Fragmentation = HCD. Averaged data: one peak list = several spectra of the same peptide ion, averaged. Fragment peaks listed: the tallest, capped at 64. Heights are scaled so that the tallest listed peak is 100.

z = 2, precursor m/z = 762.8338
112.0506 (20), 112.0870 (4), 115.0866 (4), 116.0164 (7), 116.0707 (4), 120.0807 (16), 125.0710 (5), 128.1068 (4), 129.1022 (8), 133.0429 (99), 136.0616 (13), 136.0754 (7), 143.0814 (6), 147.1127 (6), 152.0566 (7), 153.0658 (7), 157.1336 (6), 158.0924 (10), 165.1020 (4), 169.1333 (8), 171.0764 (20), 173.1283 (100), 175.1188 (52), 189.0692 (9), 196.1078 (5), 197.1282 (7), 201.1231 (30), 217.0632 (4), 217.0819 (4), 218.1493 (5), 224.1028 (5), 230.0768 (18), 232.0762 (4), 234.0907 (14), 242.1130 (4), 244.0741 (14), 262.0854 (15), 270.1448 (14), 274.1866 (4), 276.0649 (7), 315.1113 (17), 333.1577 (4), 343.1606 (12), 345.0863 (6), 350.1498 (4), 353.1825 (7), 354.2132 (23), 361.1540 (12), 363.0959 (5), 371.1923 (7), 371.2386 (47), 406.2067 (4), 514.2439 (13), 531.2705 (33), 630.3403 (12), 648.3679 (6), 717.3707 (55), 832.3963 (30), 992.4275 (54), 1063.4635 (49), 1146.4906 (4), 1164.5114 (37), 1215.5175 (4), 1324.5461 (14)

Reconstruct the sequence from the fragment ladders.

The 2+ precursor ion, m/z 762.8338, has neutral mass 1523.653 Da.

y ladder from the C-terminus, baseline water + proton = 19.018:
y1 175.1188: +156.1010 = R
y2 274.1866: +99.0678 = V
y3 371.2386: +97.0520 = P
y ion 531.2705: +160.0319 = a gap that could be C + G
y ion 630.3403: +99.0698 = V
y ion 717.3707: +87.0304 = S
y ion 832.3963: +115.0256 = D
y ion 992.4275: +160.0312 = a gap that could be C + G
y ion 1063.4635: +71.0360 = A
y ion 1164.5114: +101.0479 = T
y ion 1324.5461: +160.0347 = a gap that could be C + G
End of the y ladder to MH+: 200.11 = a gap that could be L/I + S, or T + V

b series, reading in from the N-terminus, initial value a proton (1.007):
b2 201.1231: +200.1158 = a gap that could be L/I + S, or T + V
b ion 361.1540: +160.0309 = a gap that could be C + G

These steps get as far as <gap 200.1158><gap 160.0309>TA<gap 160.0312>DSV<gap 160.0319>PVR, leaving the gaps open.

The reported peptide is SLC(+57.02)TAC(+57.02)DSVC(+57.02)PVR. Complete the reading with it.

The gap of 200.1158 is SL, calculated 200.116.
The gap of 160.0309 is C(+57.02), calculated 160.031.
The gap of 160.0312 is C(+57.02), calculated 160.031.
The gap of 160.0319 is C(+57.02), calculated 160.031.
The whole peptide comes to 1523.653 Da, against 1523.653 measured.

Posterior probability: 99%
Annotated peaks: 175.12 y1, 274.19 y2, 371.24 y3, 531.27 y4, 630.34 y5, 717.37 y6, 832.40 y7, 992.43 y8, 1063.46 y9, 1164.51 y10, 1324.55 y11, 201.12 b2, 361.15 b3, 158.09 y1-NH3, 354.21 y3-NH3, 514.24 y4-NH3, 173.13 a2, 333.16 a3, 169.13 internal PV-CO, 197.13 internal PV, 232.08 internal AC(+57.02), 234.09 internal C(+57.02)T-CO, 244.07 internal C(+57.02)T-H2O, 262.09 internal C(+57.02)T, 276.06 internal C(+57.02)D, 345.09 internal C(+57.02)DS-H2O, 363.10 internal C(+57.02)DS, 112.09 imm R-NH3, 133.04 imm C(cam)